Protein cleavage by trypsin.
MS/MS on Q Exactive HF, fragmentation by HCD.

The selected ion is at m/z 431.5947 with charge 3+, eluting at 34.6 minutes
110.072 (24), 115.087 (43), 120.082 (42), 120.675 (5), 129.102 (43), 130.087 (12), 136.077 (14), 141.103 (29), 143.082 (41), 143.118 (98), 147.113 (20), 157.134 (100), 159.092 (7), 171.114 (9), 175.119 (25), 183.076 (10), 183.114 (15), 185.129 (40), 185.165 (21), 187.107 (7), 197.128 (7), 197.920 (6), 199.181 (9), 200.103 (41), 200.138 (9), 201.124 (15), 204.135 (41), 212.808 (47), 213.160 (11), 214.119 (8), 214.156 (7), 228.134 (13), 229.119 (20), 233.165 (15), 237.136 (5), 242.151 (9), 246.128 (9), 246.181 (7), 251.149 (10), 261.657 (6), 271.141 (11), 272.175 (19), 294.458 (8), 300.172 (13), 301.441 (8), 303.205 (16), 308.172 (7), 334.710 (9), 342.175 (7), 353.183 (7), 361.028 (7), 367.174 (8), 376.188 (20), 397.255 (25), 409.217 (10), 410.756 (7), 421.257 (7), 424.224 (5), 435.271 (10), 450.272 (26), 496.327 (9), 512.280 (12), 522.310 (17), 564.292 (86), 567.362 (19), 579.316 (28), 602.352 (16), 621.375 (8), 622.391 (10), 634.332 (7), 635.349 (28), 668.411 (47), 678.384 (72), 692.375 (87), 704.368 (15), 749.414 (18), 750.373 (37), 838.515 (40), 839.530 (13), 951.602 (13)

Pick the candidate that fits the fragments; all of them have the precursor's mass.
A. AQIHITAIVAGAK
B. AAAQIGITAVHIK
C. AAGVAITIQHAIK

Option B. Matches among the b and y ions: 2 for A, 12 for B and 3 for C.

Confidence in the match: 0.99
Matched peaks: imm. H 110.07, a(2) 115.09, y(1)-H2O 129.10, y(1)-NH3 130.09, b(2) 143.08, y(1) 147.11, b(3) 214.12, int AAQ 271.14, int AVH 308.17, y(6)^2 334.71, b(4) 342.18, y(3) 397.26, int TAVH 409.22, y(8)-H2O^2 410.76, int AVHI 421.26, y(4) 496.33, b(6) 512.28, y(5) 567.36, y(6) 668.41, y(8) 838.52, y(9) 951.60